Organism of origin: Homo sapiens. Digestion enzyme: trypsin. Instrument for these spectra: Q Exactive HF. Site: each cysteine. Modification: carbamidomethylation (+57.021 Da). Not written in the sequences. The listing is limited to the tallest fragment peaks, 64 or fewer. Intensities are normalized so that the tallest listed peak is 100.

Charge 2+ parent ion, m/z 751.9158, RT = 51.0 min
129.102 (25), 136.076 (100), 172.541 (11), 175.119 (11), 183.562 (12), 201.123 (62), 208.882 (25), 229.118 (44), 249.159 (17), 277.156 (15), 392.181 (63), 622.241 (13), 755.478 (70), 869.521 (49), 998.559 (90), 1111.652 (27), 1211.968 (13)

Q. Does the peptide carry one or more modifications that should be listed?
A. Modifications to report: none.

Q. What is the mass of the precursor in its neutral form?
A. First m/z − 1.00728, then × 2: 1501.817 Da.

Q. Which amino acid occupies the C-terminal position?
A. Arginine [R].

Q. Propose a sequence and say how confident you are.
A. DLYLENPEIKIR
How sure: confident, 99%
Other contenders: n/a

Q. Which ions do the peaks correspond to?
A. 136.08 = Imm-Y, 175.12 = y1+, 201.12 = a2+, 229.12 = b2+, 249.16 = internal LY-CO, 277.16 = internal LY, 392.18 = b3+, 755.48 = y6+, 869.52 = y7+, 998.56 = y8+, 1111.65 = y9+

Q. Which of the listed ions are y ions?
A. y1, y6, y7, y8 and y9.

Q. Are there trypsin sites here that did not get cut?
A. Missed cleavage count: 1; located after K10.

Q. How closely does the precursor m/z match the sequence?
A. Using the theoretical m/z of 751.9143, one obtains an error of +2.0 ppm.

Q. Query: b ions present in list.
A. b2 and b3.